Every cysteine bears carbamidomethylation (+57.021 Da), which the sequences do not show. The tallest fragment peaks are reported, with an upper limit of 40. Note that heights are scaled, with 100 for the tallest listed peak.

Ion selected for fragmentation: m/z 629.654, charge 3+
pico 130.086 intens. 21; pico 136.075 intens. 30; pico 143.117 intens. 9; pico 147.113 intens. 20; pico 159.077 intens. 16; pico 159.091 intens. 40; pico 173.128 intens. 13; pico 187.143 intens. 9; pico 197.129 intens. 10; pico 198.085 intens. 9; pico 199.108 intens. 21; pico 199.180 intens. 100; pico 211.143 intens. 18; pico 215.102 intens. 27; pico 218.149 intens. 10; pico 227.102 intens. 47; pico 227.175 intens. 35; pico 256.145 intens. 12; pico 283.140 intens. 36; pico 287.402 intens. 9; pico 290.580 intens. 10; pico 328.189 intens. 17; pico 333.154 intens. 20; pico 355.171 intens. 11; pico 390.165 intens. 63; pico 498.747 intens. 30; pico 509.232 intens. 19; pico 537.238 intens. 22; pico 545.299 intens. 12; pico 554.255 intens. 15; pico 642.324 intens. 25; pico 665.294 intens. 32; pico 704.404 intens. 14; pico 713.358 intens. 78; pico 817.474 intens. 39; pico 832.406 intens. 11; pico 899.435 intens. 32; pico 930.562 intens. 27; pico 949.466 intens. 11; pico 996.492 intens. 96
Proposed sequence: LLPEYFQPWANFYAK (prob. 99%)
Elemental formula: C95H127N19O22
Cleavages seen: 7 of 14
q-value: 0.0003
Species: Flavobacterium johnsoniae
Precursor neutral mass: 1885.940 Da
Residues whose order the peaks leave open: P3-Q7, N11-Y13
Interpreted peaks:
y1-NH3	130.086
imm(Y)	136.075
y1	147.113
imm(W)	159.091
int. PE-CO	199.108
a2	199.180
int. LP	211.143
y2	218.149
int. PE	227.102
b2	227.175
int. ANF	333.154
int. PEY	390.165
y8²⁺	498.747
y5	642.324
int. PEYFQ	665.294
y6	713.358
y7	899.435
y8	996.492

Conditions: The sample analysed here came from Flavobacterium johnsoniae. Conditions of this sample: strain: CJ1827 (streptomycin-resistant derivative of ATCC 17061); material: cell lysate; medium: Casitone Yeast Extract (CYE); extract: anti-GFP co-immunoprecipitation after DSSO cross-linking. Proteolysis was carried out with trypsin. The mass spectrometer used for acquisition was Q Exactive Plus. Charge deconvolution was applied to those fragments whose charge was readable.